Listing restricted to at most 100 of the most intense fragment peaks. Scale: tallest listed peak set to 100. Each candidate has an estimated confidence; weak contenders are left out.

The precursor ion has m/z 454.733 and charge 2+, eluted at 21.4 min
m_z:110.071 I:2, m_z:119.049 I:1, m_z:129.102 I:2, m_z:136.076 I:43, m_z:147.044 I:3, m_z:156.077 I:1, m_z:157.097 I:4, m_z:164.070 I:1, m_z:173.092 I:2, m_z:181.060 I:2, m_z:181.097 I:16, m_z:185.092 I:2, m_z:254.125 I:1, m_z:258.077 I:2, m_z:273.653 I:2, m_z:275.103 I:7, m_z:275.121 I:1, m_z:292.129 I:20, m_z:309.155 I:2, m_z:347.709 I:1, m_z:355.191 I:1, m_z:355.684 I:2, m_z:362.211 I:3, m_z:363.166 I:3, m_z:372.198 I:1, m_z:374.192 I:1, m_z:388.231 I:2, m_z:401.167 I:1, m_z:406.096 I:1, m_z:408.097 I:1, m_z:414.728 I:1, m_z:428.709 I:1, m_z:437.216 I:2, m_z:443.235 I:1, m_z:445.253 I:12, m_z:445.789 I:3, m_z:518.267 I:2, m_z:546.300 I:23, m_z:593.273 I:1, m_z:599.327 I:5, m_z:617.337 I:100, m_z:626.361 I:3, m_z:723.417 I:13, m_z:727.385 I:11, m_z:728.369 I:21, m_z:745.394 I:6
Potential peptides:
- YQATGGRGV 99%
Share of listed intensity explained: 78%; Cleavages seen: 5 of 8; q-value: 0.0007; Source protein: Neuropilin-2 (NRP2, O60462); Residues: 720-728; Taxon: Homo sapiens; Order taken from the database: G6-V9
Identified fragments:
m/z 617.337: y7
m/z 136.076: imm Y
m/z 546.300: y6
m/z 728.369: y8-NH3
m/z 292.129: b2
m/z 445.253: y5
m/z 727.385: y8-H2O
m/z 275.103: b2-NH3
m/z 745.394: y8
m/z 599.327: y7-H2O
m/z 157.097: y2-H2O
m/z 363.166: b3
m/z 273.653: y6++
m/z 173.092: AT internal
m/z 388.231: y4
m/z 372.198: TGGR internal

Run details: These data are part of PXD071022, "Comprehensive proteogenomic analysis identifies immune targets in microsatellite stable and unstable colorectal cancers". Origin (species): Homo sapiens. Sample conditions: material: primary tumor tissue (colon); clinical group: colorectal adenocarcinoma; extract: HLA class I peptides (W6/32 immunoprecipitation). The workflow contained no protease digestion step. These spectra were measured on Orbitrap Ascend.